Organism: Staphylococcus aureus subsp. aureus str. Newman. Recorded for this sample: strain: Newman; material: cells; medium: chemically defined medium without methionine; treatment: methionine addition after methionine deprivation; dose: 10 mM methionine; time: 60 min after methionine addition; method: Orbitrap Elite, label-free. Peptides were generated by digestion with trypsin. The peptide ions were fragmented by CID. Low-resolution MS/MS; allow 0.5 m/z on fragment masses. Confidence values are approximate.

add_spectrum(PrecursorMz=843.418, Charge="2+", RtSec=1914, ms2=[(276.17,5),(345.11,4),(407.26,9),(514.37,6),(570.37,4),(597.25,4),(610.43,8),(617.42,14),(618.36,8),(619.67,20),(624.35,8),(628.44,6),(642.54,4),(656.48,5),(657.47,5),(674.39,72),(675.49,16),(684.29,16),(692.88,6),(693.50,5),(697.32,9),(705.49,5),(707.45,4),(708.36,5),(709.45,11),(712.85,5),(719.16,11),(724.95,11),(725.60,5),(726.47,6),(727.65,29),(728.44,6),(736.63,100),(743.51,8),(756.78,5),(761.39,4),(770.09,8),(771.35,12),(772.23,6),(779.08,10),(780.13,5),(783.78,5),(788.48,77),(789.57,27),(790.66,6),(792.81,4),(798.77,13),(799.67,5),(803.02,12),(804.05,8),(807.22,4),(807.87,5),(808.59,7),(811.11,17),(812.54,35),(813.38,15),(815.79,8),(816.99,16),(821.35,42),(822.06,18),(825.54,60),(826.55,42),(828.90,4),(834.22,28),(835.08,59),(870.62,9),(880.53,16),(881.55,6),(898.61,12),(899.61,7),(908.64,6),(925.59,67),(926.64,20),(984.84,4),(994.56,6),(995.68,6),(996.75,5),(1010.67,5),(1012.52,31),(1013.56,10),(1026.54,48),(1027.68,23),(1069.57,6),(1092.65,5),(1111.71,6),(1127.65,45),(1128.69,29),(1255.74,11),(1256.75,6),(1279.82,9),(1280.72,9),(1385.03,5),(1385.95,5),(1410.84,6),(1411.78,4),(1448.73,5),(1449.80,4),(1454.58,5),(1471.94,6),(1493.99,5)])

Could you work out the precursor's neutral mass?
Taking the proton mass 1.00728 off the m/z and then multiplying by 2 gives 1684.821 Da.

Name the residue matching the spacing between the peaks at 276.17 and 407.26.
The spacing comes out at 131.09. That corresponds to methionine (M), residue mass 131.04.

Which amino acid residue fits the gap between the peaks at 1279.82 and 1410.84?
Observed 131.02, residue mass 131.04, matched to methionine (M).

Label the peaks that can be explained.
y13(2+): 736.63
y7: 788.48
y6: 674.39
y8: 925.59
y9: 1026.54
y10: 1127.65
b9: 1012.52
y10+i: 1128.69
y13-H2O(2+): 727.65
y7+i: 789.57
y9+i: 1027.68
y8+i: 926.64
y6+i: 675.49
b8-H2O: 880.53
y5: 617.42
b8: 898.61
y7-NH3: 771.35
y11: 1255.74
b9+i: 1013.56
b12+i: 1280.72
b12: 1279.82
y3: 407.26
b7-H2O: 743.51
b8+i: 899.61
y11(2+): 628.44
b10: 1069.57
y12(2+): 692.88
y7-NH3+i: 772.23
b9-H2O: 994.56
b13: 1410.84
y11+i: 1256.75
y2: 276.17
y6-NH3: 657.47
y6-H2O: 656.48
b7: 761.39
b13+i: 1411.78

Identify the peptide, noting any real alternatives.
TLSEQTTHNGPLMTR, probability 99%